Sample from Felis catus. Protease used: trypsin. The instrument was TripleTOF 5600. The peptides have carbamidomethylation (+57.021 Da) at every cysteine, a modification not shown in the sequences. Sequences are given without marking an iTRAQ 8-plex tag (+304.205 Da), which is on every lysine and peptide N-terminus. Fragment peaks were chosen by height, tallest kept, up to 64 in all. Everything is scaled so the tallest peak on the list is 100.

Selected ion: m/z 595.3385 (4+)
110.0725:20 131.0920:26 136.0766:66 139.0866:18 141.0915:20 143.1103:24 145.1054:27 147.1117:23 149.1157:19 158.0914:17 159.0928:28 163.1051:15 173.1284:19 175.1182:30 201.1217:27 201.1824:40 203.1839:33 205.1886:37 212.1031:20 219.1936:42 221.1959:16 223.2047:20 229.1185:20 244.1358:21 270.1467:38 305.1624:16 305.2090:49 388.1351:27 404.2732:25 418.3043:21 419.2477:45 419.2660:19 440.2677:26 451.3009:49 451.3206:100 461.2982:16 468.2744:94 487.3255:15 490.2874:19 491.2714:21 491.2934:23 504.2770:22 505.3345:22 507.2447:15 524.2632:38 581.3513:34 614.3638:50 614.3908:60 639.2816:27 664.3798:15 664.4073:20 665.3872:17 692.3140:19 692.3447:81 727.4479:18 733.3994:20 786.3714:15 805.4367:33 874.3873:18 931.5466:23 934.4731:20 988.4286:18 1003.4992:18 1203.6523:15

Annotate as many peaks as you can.
mz,ion
136.0766,imm(Y)
305.2090,intact tag
419.2477,b1
451.3206,y1
490.2874,b2
614.3638,y8-NH3^2
614.3908,y2
692.3447,b4
727.4479,y3
805.4367,b5
931.5466,y5
934.4731,b6
1003.4992,b7-H2O

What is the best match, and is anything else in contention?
{"NASDIESLSILGFIYK": 0.99}

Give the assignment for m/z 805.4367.
At m/z 805.4367 the ion is b5, which denotes the first 5 residues (NASDI), charge 1+.